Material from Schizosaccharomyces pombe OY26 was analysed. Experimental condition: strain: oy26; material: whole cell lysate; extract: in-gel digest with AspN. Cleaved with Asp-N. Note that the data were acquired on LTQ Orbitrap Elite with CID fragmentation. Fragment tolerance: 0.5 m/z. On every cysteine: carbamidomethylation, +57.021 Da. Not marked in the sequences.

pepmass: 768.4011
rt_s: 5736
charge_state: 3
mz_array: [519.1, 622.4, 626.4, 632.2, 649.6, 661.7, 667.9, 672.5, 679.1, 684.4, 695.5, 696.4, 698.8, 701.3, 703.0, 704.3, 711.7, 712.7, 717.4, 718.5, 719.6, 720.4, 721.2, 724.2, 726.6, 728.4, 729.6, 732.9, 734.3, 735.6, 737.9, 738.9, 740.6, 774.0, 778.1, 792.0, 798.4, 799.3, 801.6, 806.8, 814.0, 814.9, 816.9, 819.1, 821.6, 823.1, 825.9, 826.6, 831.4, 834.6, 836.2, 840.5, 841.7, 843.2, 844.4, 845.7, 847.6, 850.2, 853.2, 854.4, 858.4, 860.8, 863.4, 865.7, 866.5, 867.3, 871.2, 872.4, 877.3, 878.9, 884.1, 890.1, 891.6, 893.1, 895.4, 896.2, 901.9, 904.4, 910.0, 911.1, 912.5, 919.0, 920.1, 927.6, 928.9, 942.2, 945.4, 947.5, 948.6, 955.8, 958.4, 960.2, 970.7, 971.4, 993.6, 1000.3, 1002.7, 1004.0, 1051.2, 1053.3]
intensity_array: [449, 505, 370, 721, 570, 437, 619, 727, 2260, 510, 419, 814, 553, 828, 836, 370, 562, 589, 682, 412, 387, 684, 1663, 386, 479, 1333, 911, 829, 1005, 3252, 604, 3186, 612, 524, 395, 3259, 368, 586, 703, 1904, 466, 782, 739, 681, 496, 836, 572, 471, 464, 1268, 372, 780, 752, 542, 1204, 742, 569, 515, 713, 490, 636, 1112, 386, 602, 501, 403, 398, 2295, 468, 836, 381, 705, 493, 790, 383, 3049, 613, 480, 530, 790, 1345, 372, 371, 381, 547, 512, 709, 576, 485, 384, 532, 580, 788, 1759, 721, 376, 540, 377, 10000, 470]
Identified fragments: 721.2 [y6], 834.6 [y7 +L], 947.5 [y8 +L], 844.4 [b8], 945.4 [b9 +T], 679.1 [b13 2+], 735.6 [b14 2+ +L], 792.0 [b15 2+ +L], 872.4 [b16 2+ +C], 1051.2 [b19 2+ +NED], 701.3 [b19 3+], 738.9 [b20 3+ +L]
Proposed peptide: DAIESRATTGKLLLLCNEDLA (confidence 99%)
Precursor error: -1.0 ppm
Source protein: Probable quinone oxidoreductase (zta1, O74489)
Location: 307-327
Residues whose order the peaks leave open: D1-T8, G10-L13, N17-D19